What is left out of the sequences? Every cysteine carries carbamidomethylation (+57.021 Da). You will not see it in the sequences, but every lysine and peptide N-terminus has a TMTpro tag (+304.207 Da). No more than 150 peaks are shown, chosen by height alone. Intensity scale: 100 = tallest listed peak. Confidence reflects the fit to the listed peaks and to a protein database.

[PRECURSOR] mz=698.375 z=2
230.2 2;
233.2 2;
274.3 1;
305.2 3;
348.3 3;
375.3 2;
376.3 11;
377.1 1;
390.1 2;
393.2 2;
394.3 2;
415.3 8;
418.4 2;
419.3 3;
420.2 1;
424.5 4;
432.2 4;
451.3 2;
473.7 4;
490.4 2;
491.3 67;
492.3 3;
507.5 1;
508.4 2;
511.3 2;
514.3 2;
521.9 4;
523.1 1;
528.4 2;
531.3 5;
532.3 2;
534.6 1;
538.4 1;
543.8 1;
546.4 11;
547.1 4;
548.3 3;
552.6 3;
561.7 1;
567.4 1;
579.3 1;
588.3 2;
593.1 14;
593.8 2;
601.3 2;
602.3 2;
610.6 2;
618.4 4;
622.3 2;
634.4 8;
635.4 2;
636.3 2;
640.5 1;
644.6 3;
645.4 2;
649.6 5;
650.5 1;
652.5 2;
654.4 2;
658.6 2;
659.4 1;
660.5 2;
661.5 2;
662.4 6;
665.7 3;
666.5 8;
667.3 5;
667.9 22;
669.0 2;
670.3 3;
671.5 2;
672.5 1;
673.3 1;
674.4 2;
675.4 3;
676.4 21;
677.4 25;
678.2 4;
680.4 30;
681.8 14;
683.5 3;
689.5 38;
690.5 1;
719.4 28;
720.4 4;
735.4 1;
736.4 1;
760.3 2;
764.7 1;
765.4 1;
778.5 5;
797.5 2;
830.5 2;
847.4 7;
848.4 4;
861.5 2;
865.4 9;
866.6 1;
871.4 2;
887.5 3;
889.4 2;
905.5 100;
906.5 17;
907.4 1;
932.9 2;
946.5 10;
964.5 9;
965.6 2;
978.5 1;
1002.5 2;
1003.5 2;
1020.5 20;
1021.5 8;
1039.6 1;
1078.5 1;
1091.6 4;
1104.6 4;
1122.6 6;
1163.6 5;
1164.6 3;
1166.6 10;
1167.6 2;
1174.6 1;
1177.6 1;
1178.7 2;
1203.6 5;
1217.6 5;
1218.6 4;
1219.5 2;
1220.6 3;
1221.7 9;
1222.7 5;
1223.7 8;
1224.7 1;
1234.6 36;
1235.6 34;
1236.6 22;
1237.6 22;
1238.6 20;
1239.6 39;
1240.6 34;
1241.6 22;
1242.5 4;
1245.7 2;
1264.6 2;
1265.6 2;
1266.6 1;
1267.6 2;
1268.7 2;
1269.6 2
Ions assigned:
905.5 y9
491.3 b2
689.5 precursor-H2O^2+
719.4 y7
677.4 b4
1020.5 y10
906.5 y9 iso1
376.3 b1
946.5 b7-H2O
964.5 b7
865.4 b6
1221.7 b10
415.3 y4-NH3
847.4 b6-H2O
1122.6 b9
1222.7 b10 iso1
778.5 b5
1203.6 b10-H2O
432.2 y4
618.4 y6
1104.6 b9-H2O
720.4 y7 iso1
678.2 b4 iso1
548.3 b3
348.3 a1
492.3 b2 iso1
887.5 y9-H2O
760.3 b5-H2O
601.3 y6-NH3
660.5 b4-NH3
965.6 b7 iso1
377.1 b1 iso1
866.6 b6 iso1
Top hit: AN[Deamidated]GETSVGTVR
Conf.: 0.99
Alternatives: n/a
Modifications: deamidation on N2; Explained intensity: 42%; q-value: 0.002; From protein: Sodium/calcium exchanger 2 (Slc8a2, P48768); Protein positions: 112-122; Neutral mass: 1394.735 Da; Order taken from the database: G8-T9

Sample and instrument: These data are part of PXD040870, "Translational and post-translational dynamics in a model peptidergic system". The origin of the sample is Rattus norvegicus. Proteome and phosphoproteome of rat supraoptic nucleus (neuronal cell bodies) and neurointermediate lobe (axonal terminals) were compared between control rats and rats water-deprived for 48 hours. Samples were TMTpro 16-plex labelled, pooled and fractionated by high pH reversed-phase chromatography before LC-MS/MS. Sample details: strain: Sprague Dawley; material: supraoptic nucleus (neuronal cell bodies); group: treatments mixed within TMT plex: control and 48 h water deprivation; fraction: 12. Protease for the digest: trypsin. These are CID spectra acquired on Orbitrap Fusion Lumos. Fragments were measured at unit resolution, so match them within 0.5 m/z.